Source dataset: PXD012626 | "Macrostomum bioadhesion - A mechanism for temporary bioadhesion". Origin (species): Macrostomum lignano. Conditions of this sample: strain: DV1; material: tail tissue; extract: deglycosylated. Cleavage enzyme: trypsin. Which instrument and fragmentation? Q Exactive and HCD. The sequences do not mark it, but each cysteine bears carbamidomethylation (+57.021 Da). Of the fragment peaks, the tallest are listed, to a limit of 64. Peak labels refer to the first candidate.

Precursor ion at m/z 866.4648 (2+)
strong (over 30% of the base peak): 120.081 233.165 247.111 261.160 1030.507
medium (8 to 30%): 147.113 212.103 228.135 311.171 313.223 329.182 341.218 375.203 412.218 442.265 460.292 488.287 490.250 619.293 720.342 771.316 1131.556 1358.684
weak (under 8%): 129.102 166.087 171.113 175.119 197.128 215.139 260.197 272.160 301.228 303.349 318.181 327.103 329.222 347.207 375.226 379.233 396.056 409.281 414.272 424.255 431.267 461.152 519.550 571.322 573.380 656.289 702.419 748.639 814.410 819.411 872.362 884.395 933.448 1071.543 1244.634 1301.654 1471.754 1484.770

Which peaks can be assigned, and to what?
147.113 (y1 +K); 260.197 (y2 +L); 375.226 (y3 +D); 490.250 (y4 +D); 619.293 (y5 +E); 720.342 (y6 +T); 819.411 (y7 +V); 933.448 (y8 +N); 1030.507 (y9 +P); 1131.556 (y10 +T); 1244.634 (y11 +L); 1301.654 (y12 +G); 1358.684 (y13 +G); 1471.754 (y14 +I); 261.160 (b2 +LF); 431.267 (b4 +IG); 488.287 (b5 +G); 702.419 (b7 +LT); 129.102 (y1-18); 233.165 (a2); 460.292 (a5); 171.113 (int IG); 197.128 (int LT-18); 212.103 (int PN); 215.139 (int LT); 228.135 (int IGG); 272.160 (int GLT); 311.171 (int PNV); 318.181 (int FIG); 329.182 (int GGLT); 341.218 (int IGGL); 375.203 (int FIGG); 412.218 (int TPNV); 461.152 (int TEDD); 656.289 (int PNVTED); 120.081 (Imm-F)

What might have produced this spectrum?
{"LFIGGLTPNVTEDDLK": "99%"}

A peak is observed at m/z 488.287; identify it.
Peak m/z 488.287 -> b5: the first 5 residues (LFIGG), charge 1+.